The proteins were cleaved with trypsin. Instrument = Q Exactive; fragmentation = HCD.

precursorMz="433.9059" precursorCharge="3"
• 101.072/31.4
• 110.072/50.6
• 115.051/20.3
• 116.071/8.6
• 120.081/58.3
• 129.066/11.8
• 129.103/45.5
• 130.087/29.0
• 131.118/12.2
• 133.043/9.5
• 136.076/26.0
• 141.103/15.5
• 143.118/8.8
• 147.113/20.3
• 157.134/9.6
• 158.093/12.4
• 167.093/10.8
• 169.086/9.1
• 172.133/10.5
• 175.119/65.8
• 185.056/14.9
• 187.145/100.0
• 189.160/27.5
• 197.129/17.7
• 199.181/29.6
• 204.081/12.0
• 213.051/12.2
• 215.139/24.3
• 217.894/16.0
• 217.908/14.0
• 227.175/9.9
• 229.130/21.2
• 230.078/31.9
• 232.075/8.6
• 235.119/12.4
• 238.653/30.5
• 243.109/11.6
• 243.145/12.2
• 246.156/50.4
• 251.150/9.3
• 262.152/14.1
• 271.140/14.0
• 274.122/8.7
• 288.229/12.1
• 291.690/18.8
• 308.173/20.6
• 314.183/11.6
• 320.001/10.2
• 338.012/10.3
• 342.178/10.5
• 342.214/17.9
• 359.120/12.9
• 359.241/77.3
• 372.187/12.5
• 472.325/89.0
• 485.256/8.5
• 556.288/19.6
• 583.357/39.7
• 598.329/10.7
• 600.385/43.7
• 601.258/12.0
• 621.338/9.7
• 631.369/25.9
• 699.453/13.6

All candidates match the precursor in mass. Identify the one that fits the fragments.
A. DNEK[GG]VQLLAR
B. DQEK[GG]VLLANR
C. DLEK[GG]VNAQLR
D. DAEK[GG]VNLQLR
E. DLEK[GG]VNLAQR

Candidate A. b and y ions with a match: 9 for A, 1 for B, 1 for C, 1 for D and 1 for E.

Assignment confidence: 99%
Fragment assignments:
- 175.119: y1
- 246.156: y2
- 359.241: y3
- 472.325: y4
- 600.385: y5
- 699.453: y6
- 230.078: b2
- 359.120: b3
- 601.258: b4
- 158.093: y1-NH3
- 229.130: y2-NH3
- 342.214: y3-NH3
- 583.357: y5-NH3
- 213.051: b2-NH3
- 101.072: Q immonium